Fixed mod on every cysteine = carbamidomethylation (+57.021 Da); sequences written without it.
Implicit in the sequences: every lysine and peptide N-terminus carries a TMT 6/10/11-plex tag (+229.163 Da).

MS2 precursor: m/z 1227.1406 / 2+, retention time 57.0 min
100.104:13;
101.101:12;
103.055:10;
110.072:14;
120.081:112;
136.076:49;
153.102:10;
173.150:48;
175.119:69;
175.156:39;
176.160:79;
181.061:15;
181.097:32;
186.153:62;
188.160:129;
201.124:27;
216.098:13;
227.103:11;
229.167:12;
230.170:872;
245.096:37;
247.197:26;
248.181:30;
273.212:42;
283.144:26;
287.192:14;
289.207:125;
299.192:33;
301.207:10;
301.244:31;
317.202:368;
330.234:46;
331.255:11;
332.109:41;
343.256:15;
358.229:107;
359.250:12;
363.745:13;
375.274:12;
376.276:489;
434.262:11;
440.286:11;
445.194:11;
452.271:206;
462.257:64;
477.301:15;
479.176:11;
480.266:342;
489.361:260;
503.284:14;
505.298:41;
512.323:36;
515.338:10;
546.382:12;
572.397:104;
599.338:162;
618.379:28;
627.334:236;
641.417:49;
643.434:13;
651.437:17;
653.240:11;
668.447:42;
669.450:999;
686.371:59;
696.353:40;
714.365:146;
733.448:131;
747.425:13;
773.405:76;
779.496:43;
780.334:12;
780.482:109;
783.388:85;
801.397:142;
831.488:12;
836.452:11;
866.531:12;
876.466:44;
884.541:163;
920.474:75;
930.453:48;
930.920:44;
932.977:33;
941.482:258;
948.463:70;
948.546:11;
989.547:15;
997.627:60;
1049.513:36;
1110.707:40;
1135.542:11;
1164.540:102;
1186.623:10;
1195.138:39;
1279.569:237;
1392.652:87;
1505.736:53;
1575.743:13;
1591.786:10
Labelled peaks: 376.276 (y1); 489.361 (y2); 733.448 (y4); 948.546 (y6); 317.202 (b1); 480.266 (b2); 627.334 (b3); 714.365 (b4); 801.397 (b5); 948.463 (b6); 1049.513 (b7); 1164.540 (b8); 1279.569 (b9); 1392.652 (b10); 1505.736 (b11); 359.250 (y1-NH3); 572.397 (y3-CH4SO); 669.450 (y4-CH4SO); 884.541 (y6-CH4SO); 997.627 (y7-CH4SO); 1110.707 (y8-CH4SO); 462.257 (b2-H2O); 696.353 (b4-H2O); 783.388 (b5-H2O); 930.453 (b6-H2O); 289.207 (a1); 452.271 (a2); 599.338 (a3); 686.371 (a4); 773.405 (a5); 920.474 (a6); 1195.138 (parent-CH4SO²⁺); 201.124 (IS internal); 216.098 (SQ internal); 245.096 (PM[Oxidation] internal); 332.109 (TDD internal); 445.194 (TDDI internal); 479.176 (FTDD internal); 120.081 (immonium F); 136.076 (immonium Y); 230.170 (intact tag)
Peptide call: SYFSSFTDDIISQPM[Oxidation]LK
Estimated probability: 99%
PTMs: oxidation on M15
Chemical formula: C106[13C]8H175N21[15N]2O34S
Monoisotopic mass: 2452.2602 Da
Share of listed intensity explained: 76%
Observed mass: 2452.267 Da
Stretches of unproven order: S12-Q13, P14-M15

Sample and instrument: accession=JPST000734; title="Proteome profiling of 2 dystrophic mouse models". Sample organism: Mus musculus. Recorded for this sample: strain: C57BL/6 background; material: tibialis anterior muscle; health: mixed: healthy and Duchenne muscular dystrophy models; time: 80 weeks of age; multiplexed genotypes: wild type, mdx, mdx52 (3 mice each); fraction: IEF fraction 31. Proteolysis: trypsin. The fragmentation method was HCD, and the measurements were made on Q Exactive.